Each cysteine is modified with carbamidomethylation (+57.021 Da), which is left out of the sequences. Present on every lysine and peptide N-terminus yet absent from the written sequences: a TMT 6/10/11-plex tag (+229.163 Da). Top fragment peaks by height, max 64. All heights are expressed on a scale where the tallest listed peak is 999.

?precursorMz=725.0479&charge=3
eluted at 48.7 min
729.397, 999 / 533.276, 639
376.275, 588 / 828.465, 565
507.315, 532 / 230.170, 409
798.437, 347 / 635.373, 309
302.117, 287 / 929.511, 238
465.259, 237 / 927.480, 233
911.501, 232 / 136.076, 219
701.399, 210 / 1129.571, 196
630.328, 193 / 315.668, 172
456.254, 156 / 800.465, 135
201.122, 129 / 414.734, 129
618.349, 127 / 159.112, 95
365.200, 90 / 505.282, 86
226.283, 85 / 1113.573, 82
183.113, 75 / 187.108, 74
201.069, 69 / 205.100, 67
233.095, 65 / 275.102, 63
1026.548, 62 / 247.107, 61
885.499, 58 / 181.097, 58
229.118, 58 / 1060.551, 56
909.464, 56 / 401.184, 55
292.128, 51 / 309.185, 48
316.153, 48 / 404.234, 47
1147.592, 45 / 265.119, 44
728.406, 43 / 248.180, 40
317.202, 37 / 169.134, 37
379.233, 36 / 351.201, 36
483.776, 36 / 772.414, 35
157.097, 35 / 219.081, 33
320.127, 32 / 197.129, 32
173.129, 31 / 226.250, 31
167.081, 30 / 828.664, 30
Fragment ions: 376.275 is y1 +K; 507.315 is y2 +M; 635.373 is y3 +Q; 798.437 is y4 +Y; 927.480 is y5 +E; 1026.548 is y6 +V; 1113.573 is y7 +S; 317.202 is b1 +S; 404.234 is b2 +S; 533.276 is b3 +E; 630.328 is b4 +P; 729.397 is b5 +V; 828.465 is b6 +V; 929.511 is b7 +T; 1060.551 is b8 +M; 1147.592 is b9 +S; 618.349 is y3-NH3; 909.464 is y5-H2O; 911.501 is b7-H2O; 1129.571 is b9-H2O; 505.282 is a3; 701.399 is a5; 800.465 is a6; 159.112 is int. SV-CO; 169.134 is int. PV-CO; 173.129 is int. VT-CO; 183.113 is int. VT-H2O; 187.108 is int. SV; 197.129 is int. PV; 201.069 is int. MS-H2O; 201.122 is int. VT; 205.100 is int. TM-CO; 219.081 is int. MS; 229.118 is int. VE; 233.095 is int. TM; 292.128 is int. YQ; 302.117 is int. TMS-H2O; 316.153 is int. SVE; 320.127 is int. TMS; 136.076 is imm Y; 230.170 is tag ion
Best match: SSEPVVTMSVEYQMK
Probability: 0.99
Could also be: none
Monoisotopic mass: 2172.1212 Da
Error: +0.3 ppm
Explained intensity: 83%
Backbone bonds with an ion: 14 of 14
Protein: Protein SON (SON, P18583)
Organism: Homo sapiens
Neutral mass: 2172.122 Da

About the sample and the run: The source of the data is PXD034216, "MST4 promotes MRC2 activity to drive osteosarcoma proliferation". The sample comes from Homo sapiens. Recorded for this sample: strain: SaOS-2; material: osteosarcoma cells; tmt mix: MST4 overexpression and empty vector control, three replicates each. Digestion of the proteins employed trypsin. How were the spectra acquired? On Orbitrap Fusion, using HCD.